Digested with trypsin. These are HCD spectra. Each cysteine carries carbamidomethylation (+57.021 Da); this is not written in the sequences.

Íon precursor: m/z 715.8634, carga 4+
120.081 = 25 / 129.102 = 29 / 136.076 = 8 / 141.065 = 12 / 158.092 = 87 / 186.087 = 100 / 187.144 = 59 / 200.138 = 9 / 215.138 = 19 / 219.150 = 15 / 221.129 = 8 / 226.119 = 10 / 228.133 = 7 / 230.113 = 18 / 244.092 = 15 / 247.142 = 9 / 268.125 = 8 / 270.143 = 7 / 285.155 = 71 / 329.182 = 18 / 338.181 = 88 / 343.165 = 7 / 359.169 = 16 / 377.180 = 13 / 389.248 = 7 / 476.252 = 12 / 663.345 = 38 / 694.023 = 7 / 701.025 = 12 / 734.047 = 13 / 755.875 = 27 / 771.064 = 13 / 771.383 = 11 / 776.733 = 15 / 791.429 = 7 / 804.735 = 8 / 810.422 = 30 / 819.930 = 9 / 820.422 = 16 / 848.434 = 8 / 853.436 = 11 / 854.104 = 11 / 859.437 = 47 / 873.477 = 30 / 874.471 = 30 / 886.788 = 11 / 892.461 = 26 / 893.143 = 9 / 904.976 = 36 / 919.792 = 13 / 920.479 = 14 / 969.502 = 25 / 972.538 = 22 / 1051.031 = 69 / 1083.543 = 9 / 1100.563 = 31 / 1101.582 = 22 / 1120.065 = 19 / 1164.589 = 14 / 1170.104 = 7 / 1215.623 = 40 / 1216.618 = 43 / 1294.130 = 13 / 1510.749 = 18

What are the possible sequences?
#1 NAVFTQVYEGLKPSDKYEKPLDYR: 0.90

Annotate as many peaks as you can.
m/z 120.081: imm. F
m/z 136.076: imm. Y
m/z 158.092: a2
m/z 186.087: b2
m/z 200.138: int. QV-CO
m/z 219.150: int. VF-CO
m/z 228.133: int. QV
m/z 230.113: int. TQ
m/z 247.142: int. VF
m/z 268.125: b3-NH3
m/z 285.155: b3
m/z 329.182: int. TQV
m/z 338.181: y2
m/z 359.169: int. FTQ-H2O
m/z 377.180: int. FTQ
m/z 476.252: int. VFTQ
m/z 663.345: y5
m/z 701.025: y17³⁺
m/z 734.047: y18³⁺
m/z 755.875: y12²⁺
m/z 776.733: y19³⁺
m/z 791.429: y6
m/z 810.422: y20³⁺
m/z 819.930: y13²⁺
m/z 859.437: y21³⁺
m/z 892.461: y22³⁺
m/z 904.976: y15²⁺
m/z 920.479: y7
m/z 969.502: y16²⁺
m/z 1051.031: y17²⁺
m/z 1083.543: y8
m/z 1100.563: y18²⁺
m/z 1164.589: y19²⁺
m/z 1510.749: y12

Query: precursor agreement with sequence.
We calculate m/z 715.8684, so the error is -6.9 ppm.

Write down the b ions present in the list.
b2 and b3.

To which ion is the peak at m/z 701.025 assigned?
m/z 701.025 represents y17³⁺, namely the last 17 residues (YEGLKPSDKYEKPLDYR), charge 3+.

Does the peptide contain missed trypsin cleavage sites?
n = 1; after K16.